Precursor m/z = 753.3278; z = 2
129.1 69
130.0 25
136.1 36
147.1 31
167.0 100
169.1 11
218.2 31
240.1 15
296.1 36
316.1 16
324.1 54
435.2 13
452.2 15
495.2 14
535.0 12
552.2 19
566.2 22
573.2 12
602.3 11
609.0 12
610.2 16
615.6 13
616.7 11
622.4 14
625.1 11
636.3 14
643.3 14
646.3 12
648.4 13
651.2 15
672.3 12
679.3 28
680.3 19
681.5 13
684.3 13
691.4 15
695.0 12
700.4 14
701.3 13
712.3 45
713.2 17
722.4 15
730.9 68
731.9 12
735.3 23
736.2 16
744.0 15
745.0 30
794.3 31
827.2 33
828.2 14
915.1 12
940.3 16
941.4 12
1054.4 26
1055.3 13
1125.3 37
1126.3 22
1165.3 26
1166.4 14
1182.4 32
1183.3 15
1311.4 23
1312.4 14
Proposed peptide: H[+57.0215]EQNIDC[+57.0215]GGGYAK (prob. 40%); [+57.0215]-HEQNIDC[+57.0215]GGGYAK (prob. 40%); HE[+57.0215]QNIDC[+57.0215]GGGYAK (prob. 10%)
Same sequence; the site is what is uncertain.
Source protein: Calreticulin (A0A913X949)
Taxon: Exaiptasia diaphana
Neutral mass: 1504.641 Da
Fragment matches, taking the likeliest candidate:
y1-H2O: 129.1
imm Y: 136.1
y1: 147.1
a1: 167.0
y2: 218.2
a2: 296.1
b2: 324.1
b3-NH3: 435.2
b3: 452.2
y5: 495.2
y6: 552.2
b4: 566.2
a5: 651.2
b5: 679.3
y7: 712.3
y7 M+1: 713.2
b6: 794.3
y8: 827.2
y8 M+1: 828.2
y9: 940.3
y9 M+1: 941.4
y10: 1054.4
y10 M+1: 1055.3
b10: 1125.3
b10 M+1: 1126.3
y11: 1182.4
y11 M+1: 1183.3
y12: 1311.4
y12 M+1: 1312.4

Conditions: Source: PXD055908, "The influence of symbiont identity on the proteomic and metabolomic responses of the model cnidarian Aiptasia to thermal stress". The sample under study is from Exaiptasia diaphana. Recorded for this sample: material: host tissue fraction (symbionts removed). Digested with trypsin. The measurements used Orbitrap Fusion Lumos as the mass spectrometer and HCD for fragmentation. The fragment scans are low resolution (about ±0.5 m/z).